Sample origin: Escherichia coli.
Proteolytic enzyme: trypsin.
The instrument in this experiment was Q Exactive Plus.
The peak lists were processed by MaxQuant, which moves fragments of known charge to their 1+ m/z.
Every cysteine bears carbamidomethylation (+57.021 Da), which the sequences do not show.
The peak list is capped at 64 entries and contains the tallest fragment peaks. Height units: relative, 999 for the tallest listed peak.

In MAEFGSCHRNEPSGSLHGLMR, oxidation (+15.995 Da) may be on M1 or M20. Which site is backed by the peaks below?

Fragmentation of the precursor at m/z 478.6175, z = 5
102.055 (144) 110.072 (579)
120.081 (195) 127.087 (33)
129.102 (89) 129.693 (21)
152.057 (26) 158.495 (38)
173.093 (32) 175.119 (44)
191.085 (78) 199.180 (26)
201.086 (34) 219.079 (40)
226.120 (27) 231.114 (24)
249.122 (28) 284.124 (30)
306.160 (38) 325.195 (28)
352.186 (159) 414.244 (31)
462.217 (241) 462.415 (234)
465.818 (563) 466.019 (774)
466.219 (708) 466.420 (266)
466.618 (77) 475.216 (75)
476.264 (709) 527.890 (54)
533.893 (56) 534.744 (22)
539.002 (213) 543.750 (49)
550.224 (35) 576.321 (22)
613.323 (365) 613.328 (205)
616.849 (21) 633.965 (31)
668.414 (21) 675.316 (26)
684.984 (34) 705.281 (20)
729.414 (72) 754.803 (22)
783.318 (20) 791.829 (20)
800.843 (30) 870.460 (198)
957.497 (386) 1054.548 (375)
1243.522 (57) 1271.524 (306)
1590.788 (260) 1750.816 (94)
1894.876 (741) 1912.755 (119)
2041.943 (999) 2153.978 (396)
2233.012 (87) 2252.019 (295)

It is on M1, making the peptide M[Oxidation]AEFGSCHRNEPSGSLHGLMR. A fit to y(4) at 476.264, y(17) at 1894.876 and y(18) at 2041.943 is obtained with M1 and not with M20.

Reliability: very strong
Fragment matches:
102.055 imm E
110.072 imm H
120.081 imm F
173.093 int. AE-CO
175.119 y(1)
191.085 a(2)
201.086 int. AE
219.079 b(2)
284.124 b(3)-CH4SO
306.160 y(2)
352.186 y(10)³⁺
465.818 parent-CH4SO⁵⁺
466.019 parent-CH4SO⁵⁺+i
466.219 parent-CH4SO⁵⁺+2i
466.420 parent-CH4SO⁵⁺+3i
475.216 parent-NH3⁵⁺
476.264 y(4)
613.323 y(5)
870.460 y(8)
957.497 y(9)
1054.548 y(10)
1271.524 b(11)-CH4SO
1590.788 y(14)
1750.816 y(15)
1894.876 y(17)
2041.943 y(18)